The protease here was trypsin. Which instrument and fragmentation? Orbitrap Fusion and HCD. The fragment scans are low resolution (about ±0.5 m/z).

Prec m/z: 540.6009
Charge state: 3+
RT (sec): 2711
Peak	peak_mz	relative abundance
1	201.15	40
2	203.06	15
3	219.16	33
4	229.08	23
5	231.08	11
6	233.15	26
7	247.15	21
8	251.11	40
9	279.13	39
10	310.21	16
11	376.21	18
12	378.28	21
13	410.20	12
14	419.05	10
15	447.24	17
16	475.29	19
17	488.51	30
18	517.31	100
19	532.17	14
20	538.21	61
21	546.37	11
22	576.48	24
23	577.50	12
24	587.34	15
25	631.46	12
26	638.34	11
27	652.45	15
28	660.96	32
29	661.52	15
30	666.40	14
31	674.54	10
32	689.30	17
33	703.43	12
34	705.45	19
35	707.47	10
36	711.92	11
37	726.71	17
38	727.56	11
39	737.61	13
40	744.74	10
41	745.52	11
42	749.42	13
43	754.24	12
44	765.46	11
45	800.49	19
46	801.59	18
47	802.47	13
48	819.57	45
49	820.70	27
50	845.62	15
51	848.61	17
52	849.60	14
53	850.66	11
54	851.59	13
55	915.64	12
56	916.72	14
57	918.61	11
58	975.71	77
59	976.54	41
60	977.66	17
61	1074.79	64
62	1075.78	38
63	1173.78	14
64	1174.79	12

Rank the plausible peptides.
#1 APMFVVGVNEHEYK	99%

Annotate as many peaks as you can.
310.21 [y2], 488.51 [y8²⁺], 517.31 [y13³⁺], 538.21 [y9²⁺], 546.37 [b5], 576.48 [y4], 577.50 [y4 M+1], 587.34 [y10²⁺], 660.96 [y11²⁺], 705.45 [y5], 726.71 [y12²⁺], 737.61 [b13²⁺], 819.57 [y6], 820.70 [y6 M+1], 915.64 [b9], 918.61 [y7], 975.71 [y8], 976.54 [y8 M+1], 1074.79 [y9], 1075.78 [y9 M+1], 1173.78 [y10], 1174.79 [y10 M+1]

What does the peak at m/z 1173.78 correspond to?
The peak at m/z 1173.78 comes from y10, that is, the last 10 residues (VVGVNEHEYK), charge 1+.

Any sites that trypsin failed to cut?
It has none.

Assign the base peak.
At m/z 517.31 the ion is y13³⁺, which denotes the last 13 residues (PMFVVGVNEHEYK), charge 3+.